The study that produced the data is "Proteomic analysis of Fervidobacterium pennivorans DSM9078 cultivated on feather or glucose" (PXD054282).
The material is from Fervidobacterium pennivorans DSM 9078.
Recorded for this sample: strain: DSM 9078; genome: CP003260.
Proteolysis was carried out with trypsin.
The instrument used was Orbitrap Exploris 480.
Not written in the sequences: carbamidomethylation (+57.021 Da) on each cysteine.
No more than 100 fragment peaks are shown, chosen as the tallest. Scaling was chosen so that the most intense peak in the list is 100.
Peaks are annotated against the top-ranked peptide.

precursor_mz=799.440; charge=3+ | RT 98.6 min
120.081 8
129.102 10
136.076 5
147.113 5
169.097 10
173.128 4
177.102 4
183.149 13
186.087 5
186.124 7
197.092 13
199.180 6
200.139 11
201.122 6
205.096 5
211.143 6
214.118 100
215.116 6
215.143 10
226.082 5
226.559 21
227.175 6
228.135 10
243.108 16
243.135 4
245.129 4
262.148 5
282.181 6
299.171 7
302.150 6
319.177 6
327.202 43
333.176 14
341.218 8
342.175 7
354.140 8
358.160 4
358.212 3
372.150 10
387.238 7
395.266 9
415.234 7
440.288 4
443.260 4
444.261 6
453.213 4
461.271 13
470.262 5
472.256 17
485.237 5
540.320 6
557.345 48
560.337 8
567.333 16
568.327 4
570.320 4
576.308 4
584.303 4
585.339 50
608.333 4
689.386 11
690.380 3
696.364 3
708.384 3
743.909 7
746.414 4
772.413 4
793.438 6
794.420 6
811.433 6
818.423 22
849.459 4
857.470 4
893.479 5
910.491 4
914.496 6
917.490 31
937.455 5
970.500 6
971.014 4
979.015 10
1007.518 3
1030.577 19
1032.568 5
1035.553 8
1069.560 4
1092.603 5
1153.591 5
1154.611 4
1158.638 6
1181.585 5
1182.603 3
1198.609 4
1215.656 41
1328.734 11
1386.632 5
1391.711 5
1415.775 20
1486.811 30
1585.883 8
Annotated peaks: y1+ +K 147.11 | y3+ +AD 333.18 | y4+ +K 461.27 | y5+ +V 560.34 | y6+ +E 689.39 | y7+ +E 818.42 | y8+ +V 917.49 | y9+ +I 1030.58 | y10+ +Q 1158.64 | y11+ +G 1215.66 | y11++ 608.33 | y12+ +L 1328.73 | y13+ +S 1415.78 | y13++ 708.38 | y14+ +A 1486.81 | y14++ 743.91 | y15+ +V 1585.88 | y15++ 793.44 | y16++ +Q 857.47 | y17++ +N 914.50 | y18++ +E 979.02 | y19++ +L 1035.55 | b2+ +VN 214.12 | b3+ +L 327.20 | b4+ +L 440.29 | b7+ +ENQ 811.43 | b8+ +V 910.49 | b19++ 1032.57 | y1-H2O+ 129.10 | y4-H2O+ 443.26 | y18-NH3++ 970.50 | b2-NH3+ 197.09 | b8-NH3+ 893.48 | a2+ 186.12 | int. SL-CO 173.13 | int. GQ 186.09 | int. LL-CO 199.18 | int. KA 200.14 | int. SL 201.12 | int. NQ-CO 215.12 | int. LL 227.18 | int. NL 228.14 | int. NQ 243.11 | int. LE 243.14 | int. QVA 299.17 | int. NLL 341.22 | int. NQV 342.18 | int. ENQ-H2O 354.14 | int. VEE 358.16 | int. ENQ 372.15 | int. NLLE 470.26 | int. LENQ 485.24
Best hit: VNLLENQVASLGQIVEEVKADK - very strong, 99%
Molecular formula: C104H178N28O36 | Theoretical neutral mass: 2395.2959 Da | Bonds covered: 19 of 21 | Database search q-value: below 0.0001 | Protein: S-layer protein (Ferpe_1923, H9UEM9) | Residues: 359-380 | Taxon: Fervidobacterium pennivorans | Precursor neutral mass: 2395.298 Da